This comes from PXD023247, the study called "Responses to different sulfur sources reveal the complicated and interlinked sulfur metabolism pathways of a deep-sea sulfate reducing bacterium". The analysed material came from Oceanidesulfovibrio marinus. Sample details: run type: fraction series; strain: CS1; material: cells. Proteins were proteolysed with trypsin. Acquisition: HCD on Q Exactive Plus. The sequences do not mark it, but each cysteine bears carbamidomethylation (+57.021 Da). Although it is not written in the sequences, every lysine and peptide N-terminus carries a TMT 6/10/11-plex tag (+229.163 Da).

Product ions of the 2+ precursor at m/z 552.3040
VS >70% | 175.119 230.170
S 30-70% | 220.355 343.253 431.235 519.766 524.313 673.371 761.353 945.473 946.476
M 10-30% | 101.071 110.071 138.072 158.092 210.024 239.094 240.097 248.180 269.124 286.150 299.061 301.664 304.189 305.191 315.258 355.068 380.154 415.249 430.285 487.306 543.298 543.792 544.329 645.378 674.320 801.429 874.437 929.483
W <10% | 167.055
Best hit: LSGGEQQR [0.99]
Mods: only the fixed ones | Formula: C42[13C]4H79N14[15N]O16 | Monoisotopic mass: 1102.5934 Da | Intensity explained: 57% | Bond coverage: 7 of 7 | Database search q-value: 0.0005 | Order taken from the database: none
Labelled peaks: 101.071 -> immonium Q; 158.092 -> y1-NH3; 175.119 -> y1; 230.170 -> tag ion; 286.150 -> y2-NH3; 315.258 -> a1; 343.253 -> b1; 430.285 -> b2; 431.235 -> y3; 487.306 -> b3; 543.298 -> precursor-H2O++; 543.792 -> precursor-NH3++; 544.329 -> b4; 645.378 -> a5; 673.371 -> b5; 674.320 -> y6; 761.353 -> y7; 801.429 -> b6; 929.483 -> b7